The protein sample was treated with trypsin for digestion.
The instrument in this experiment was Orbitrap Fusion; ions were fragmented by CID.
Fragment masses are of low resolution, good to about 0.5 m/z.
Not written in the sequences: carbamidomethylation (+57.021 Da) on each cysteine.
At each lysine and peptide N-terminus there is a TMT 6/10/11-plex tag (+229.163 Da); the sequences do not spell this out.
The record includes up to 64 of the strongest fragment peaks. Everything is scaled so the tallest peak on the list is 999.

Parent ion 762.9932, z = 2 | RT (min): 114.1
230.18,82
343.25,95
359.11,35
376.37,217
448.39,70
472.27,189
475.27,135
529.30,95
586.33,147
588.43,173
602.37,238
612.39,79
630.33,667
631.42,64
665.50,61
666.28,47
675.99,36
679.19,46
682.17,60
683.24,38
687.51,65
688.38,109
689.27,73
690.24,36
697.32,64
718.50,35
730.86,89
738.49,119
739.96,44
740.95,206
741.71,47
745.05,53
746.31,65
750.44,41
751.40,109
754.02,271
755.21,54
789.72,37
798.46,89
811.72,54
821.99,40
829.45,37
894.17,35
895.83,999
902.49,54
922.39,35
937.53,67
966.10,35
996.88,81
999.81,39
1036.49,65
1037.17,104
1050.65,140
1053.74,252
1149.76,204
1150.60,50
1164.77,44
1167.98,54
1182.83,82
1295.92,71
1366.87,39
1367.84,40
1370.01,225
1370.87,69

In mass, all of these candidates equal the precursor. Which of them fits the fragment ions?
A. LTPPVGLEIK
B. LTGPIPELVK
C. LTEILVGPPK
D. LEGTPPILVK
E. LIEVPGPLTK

The answer is D. The matched b and y ions number 5 for A, 8 for B, 4 for C, 16 for D and 5 for E.

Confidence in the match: very high
Peak assignments:
y(6)+ 895.83
b(4)+ 630.33
precursor-H2O++ 754.02
y(8)+ 1053.74
a(4)+ 602.37
y(1)+ 376.37
b(9)+ 1149.76
b(2)+ 472.27
y(3)+ 588.43
b(8)+ 1050.65
y(2)+ 475.27
b(1)+ 343.25
b(3)+ 529.30
y(5)+ 798.46
y(9)+ 1182.83
y(7)+ 996.88
b(4)-H2O+ 612.39
y(6)++ 448.39
b(7)+ 937.53
b(4)+ isotope 631.42
b(9)+ isotope 1150.60
y(9)-H2O+ 1164.77